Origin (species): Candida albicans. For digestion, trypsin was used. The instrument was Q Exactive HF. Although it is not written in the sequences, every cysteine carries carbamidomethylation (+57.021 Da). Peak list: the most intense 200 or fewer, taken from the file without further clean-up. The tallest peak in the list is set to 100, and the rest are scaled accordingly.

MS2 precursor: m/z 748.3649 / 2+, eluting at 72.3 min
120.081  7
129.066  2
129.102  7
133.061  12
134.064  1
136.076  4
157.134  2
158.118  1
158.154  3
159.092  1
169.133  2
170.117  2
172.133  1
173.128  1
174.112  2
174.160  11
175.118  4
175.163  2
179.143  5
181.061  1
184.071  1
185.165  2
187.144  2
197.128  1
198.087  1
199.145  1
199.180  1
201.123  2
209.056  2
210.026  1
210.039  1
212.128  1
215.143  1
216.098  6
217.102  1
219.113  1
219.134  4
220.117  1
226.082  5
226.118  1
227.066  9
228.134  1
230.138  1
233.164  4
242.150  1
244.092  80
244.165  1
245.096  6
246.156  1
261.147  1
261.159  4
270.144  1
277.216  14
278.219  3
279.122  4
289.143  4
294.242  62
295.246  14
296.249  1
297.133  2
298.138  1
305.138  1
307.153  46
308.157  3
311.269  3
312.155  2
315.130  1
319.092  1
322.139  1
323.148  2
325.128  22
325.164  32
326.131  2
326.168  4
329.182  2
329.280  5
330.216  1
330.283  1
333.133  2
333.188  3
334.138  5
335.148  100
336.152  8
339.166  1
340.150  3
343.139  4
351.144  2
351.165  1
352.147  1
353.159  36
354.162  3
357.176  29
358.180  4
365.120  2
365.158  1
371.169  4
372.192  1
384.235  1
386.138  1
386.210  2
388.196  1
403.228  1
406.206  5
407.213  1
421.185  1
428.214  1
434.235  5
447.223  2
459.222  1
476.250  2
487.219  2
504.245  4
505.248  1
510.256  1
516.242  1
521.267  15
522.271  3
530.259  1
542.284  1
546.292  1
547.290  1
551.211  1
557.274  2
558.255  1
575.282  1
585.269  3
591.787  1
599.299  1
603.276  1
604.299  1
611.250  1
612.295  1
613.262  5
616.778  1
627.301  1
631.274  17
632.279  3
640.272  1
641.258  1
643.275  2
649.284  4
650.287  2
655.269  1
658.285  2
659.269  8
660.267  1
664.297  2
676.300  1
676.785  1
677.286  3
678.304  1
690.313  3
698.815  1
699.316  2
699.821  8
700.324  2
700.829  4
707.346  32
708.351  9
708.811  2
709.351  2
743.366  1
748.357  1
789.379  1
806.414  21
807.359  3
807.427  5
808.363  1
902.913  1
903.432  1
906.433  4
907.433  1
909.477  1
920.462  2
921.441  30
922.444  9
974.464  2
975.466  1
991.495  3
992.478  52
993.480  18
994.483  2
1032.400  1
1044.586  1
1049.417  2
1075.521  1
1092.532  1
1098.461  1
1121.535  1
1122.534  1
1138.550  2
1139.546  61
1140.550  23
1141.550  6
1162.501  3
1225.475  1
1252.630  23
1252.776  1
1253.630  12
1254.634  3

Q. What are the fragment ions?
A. y1+ +R at 175.118, y2+ +A at 246.156, y3+ +S at 333.188, y4+ +T at 434.235, y5+ +S at 521.267, y6+ +W at 707.346, y7+ +V at 806.414, y8+ +N[+0.9840] at 921.441, y9+ +A at 992.478, y10+ +F at 1139.546, y11+ +L at 1252.630, b2+ +DQ at 244.092, b3+ +L at 357.176, b4+ +F at 504.245, b5+ +A at 575.282, b6+ +N[+0.9840] at 690.313, b7+ +V at 789.379, y8-H2O+ at 903.432, y9-H2O+ at 974.464, y10-H2O+ at 1121.535, b2-H2O+ at 226.082, b2-NH3+ at 227.066, b3-H2O+ at 339.166, b3-NH3+ at 340.150, b4-NH3+ at 487.219, b5-H2O+ at 557.274, b5-NH3+ at 558.255, a2+ at 216.098, a3+ at 329.182, a4+ at 476.250, a5+ at 547.290, precursor++ at 748.357, int(FA) at 219.113, int(LF-CO) at 233.164, int(QL) at 242.150, int(LF) at 261.159, int(FAN[+0.9840]) at 334.138, int(LFAN[+0.9840]) at 447.223, imm F at 120.081, imm W at 159.092, a2+ M+1 at 217.102, b2+ M+1 at 245.096, b3+ M+1 at 358.180, b4+ M+1 at 505.248, y5+ M+1 at 522.271, y6+ M+1 at 708.351, y6+ M+2 at 709.351, y8+ M+1 at 922.444, y9-H2O+ M+1 at 975.466, y9+ M+1 at 993.480, y9+ M+2 at 994.483, y10-H2O+ M+1 at 1122.534, y10+ M+1 at 1140.550, y10+ M+2 at 1141.550, y11+ M+1 at 1253.630, y11+ M+2 at 1254.634

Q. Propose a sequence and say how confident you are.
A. DQLFAN[+0.9840]VWSTSAR [high, 99%]

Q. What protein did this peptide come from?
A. Secreted aspartic protease 5 (SAP5, P43094), residues 184 to 196.

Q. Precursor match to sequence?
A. The calculated m/z comes out at 748.3624, for an error of +3.3 ppm.

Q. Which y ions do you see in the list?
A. y1, y2, y3, y4, y5, y6, y7, y8, y9, y10 and y11.

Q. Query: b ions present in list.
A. b2, b3, b4, b5, b6 and b7.